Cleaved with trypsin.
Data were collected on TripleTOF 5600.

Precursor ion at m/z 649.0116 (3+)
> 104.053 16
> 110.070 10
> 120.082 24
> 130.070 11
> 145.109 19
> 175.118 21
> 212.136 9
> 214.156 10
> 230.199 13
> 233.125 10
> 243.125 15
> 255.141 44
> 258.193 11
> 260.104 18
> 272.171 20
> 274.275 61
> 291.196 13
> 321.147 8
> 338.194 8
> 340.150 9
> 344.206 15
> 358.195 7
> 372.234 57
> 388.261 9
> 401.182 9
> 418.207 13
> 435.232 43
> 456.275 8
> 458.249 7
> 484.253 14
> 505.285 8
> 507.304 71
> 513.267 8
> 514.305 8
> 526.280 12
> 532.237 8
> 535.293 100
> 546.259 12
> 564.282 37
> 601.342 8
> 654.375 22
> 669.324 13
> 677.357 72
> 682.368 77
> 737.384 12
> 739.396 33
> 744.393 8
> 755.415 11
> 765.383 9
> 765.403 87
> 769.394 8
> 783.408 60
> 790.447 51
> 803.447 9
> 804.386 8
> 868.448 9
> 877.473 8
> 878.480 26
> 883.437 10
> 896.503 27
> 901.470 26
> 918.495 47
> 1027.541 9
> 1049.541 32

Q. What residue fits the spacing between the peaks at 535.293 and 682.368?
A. Measured gap 147.075 versus residue mass 147.068: a match to phenylalanine (F).

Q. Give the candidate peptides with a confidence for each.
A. (itraq4)-LGGYFTIMQIIEYPR
Reliability: 99%

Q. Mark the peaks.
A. 535.29 is b4, 765.40 is b6-H2O, 682.37 is b5, 677.36 is y5, 507.30 is a4, 783.41 is b6, 372.23 is b3, 790.45 is y6, 918.50 is y7, 255.14 is y2-NH3, 435.23 is y3, 564.28 is y4, 1049.54 is y8, 896.50 is b7, 878.48 is b7-H2O, 901.47 is y7-NH3, 120.08 is F immonium, 654.38 is a5, 175.12 is y1, 272.17 is y2, 145.11 is whole tag, 260.10 is int MQ, 104.05 is M immonium, 230.20 is a1, 418.21 is y3-NH3, 546.26 is y4-H2O, 258.19 is b1, 755.42 is a6, 1027.54 is b8

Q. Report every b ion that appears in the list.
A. b1, b3, b4, b5, b6, b7 and b8.

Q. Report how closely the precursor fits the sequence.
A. -8.8 ppm, based on a calculated m/z of 649.0173.

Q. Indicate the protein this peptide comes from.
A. Amino acid-binding protein (DN052_06045, A0A2W1KTL7), residues 39 to 53.

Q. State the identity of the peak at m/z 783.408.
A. m/z 783.408 is due to b6, that is, the first 6 residues (LGGYFT), charge 1+.